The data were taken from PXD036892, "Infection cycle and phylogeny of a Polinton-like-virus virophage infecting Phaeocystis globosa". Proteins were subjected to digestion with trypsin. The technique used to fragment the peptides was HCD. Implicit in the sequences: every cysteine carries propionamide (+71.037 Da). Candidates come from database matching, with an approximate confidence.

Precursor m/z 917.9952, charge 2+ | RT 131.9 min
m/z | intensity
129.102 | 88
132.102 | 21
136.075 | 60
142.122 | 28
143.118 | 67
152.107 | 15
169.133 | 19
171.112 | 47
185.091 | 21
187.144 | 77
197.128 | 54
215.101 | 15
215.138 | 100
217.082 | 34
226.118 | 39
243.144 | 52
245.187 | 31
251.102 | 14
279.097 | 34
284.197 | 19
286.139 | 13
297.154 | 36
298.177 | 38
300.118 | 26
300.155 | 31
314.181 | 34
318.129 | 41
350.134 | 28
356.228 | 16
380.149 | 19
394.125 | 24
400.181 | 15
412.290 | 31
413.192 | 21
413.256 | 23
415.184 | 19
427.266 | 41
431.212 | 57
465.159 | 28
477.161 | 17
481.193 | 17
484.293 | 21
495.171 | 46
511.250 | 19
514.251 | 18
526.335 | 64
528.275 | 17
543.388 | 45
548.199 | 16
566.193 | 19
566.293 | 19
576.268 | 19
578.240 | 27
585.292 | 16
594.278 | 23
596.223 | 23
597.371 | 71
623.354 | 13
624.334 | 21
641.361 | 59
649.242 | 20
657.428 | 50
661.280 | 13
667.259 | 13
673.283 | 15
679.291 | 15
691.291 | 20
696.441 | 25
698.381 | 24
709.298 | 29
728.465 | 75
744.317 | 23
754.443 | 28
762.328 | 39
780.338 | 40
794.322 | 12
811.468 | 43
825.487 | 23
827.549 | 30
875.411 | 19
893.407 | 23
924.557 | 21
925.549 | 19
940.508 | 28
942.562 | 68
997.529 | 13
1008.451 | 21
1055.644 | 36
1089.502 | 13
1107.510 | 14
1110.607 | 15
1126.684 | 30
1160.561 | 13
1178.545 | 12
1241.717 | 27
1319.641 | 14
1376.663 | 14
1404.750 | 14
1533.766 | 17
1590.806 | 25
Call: LTTDYDALDVANKIGII [0.99]
Modified residues: none
Elemental formula: C82H135N19O28
Calculated mass: 1833.9724 Da
Precursor error: +1.9 ppm
Backbone bonds with an ion: 13 of 16
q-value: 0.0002
Observed mass: 1833.976 Da
Residues the ladder does not order: L1-T2, T3-D4, K13-I14
Fragment ions: 132.10 is y1, 136.08 is imm. Y, 187.14 is a2, 197.13 is b2-H2O, 215.14 is b2, 245.19 is y2, 284.20 is y3-H2O, 286.14 is internal-DVA, 298.18 is b3-H2O, 300.12 is internal-TTD-H2O, 300.16 is internal-DAL, 314.18 is internal-ANK, 318.13 is internal-TTD, 350.13 is internal-YDA, 356.23 is internal-NKI, 394.13 is internal-DYD, 400.18 is internal-DVAN, 412.29 is internal-KIGI, 415.18 is internal-DALD, 427.27 is internal-ANKI, 431.21 is b4, 465.16 is internal-DYDA, 481.19 is internal-TTDY, 495.17 is internal-TDYD, 543.39 is y5, 576.27 is b5-H2O, 594.28 is b5, 657.43 is y6, 691.29 is b6-H2O, 709.30 is b6, 728.47 is y7, 762.33 is b7-H2O, 780.34 is b7, 827.55 is y8, 875.41 is b8-H2O, 924.56 is y9-H2O, 925.55 is y9-NH3, 942.56 is y9, 1008.45 is b9, 1055.64 is y10, 1089.50 is b10-H2O, 1107.51 is b10, 1126.68 is y11, 1160.56 is b11-H2O, 1178.55 is b11, 1241.72 is y12, 1404.75 is y13, 1533.77 is b14, 1590.81 is b15